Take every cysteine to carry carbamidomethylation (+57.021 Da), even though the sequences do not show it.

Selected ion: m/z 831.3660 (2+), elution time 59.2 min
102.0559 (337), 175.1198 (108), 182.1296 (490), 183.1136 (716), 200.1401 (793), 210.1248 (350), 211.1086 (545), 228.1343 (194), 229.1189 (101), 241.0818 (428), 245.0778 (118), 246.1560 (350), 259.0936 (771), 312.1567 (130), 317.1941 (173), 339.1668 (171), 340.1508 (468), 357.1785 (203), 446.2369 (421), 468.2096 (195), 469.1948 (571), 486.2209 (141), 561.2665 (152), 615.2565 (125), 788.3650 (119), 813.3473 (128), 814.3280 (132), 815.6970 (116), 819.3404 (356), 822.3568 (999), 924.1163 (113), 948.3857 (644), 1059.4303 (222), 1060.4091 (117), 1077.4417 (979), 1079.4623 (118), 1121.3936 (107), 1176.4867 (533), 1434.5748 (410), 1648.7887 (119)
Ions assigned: {"175.1198": "y1", "246.1560": "y2", "317.1941": "y3", "446.2369": "y4", "561.2665": "y5", "819.3404": "y7", "948.3857": "y8", "1077.4417": "y9", "1176.4867": "y10", "1434.5748": "y12", "228.1343": "b2", "357.1785": "b3", "486.2209": "b4", "1059.4303": "y9-H2O", "1060.4091": "y9-NH3", "210.1248": "b2-H2O", "211.1086": "b2-NH3", "339.1668": "b3-H2O", "340.1508": "b3-NH3", "468.2096": "b4-H2O", "469.1948": "b4-NH3", "200.1401": "a2", "822.3568": "precursor-H2O++", "229.1189": "VE internal", "241.0818": "EE-H2O internal", "245.0778": "ED internal", "259.0936": "EE internal", "102.0559": "imm E"}
First choice: QVEEVEEEEDEAAR (almost certain, 99%)
Modifications: none | Intensity explained: 82% | From protein: Tubulin--tyrosine ligase-like protein 12 (TTLL12, Q14166) | Order taken from the database: Q1-V2

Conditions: The sample was taken from Homo sapiens. Experimental condition: method: Q Exactive, LC-MS/MS. Fragmented using HCD.